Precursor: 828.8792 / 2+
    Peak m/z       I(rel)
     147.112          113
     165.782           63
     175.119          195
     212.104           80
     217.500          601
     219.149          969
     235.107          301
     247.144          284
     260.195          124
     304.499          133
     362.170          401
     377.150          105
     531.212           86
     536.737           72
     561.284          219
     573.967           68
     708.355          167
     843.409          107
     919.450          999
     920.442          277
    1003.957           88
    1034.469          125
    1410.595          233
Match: FVDFNDPNFGDELK
Confidence in the match: confident, 99%
Could also be: none found
Modified residues: none | Chemical formula: C76H105N17O25 | Mass error: -1.8 ppm | Explained intensity: 64% | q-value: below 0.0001 | Taxon: Homo sapiens | Residues the ladder does not order: F1-V2, F4-N5, P7-N8, G10-E12
Annotated peaks: 147.112 [y1]; 212.104 [internal-PN]; 219.149 [a2]; 247.144 [b2]; 260.195 [y2]; 362.170 [b3]; 561.284 [y5]; 708.355 [y6]; 919.450 [y8]; 1034.469 [y9]; 1410.595 [y12]

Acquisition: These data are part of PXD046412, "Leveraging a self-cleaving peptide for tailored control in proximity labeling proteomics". The specimen is from Homo sapiens. Recorded for this sample: material: cells; extract: streptavidin pull-down of biotinylated proteins. Proteins were digested with trypsin. The experiment used Q Exactive HF as its mass spectrometer. Fragment peaks have been charge-reduced to 1+ wherever their charge could be determined.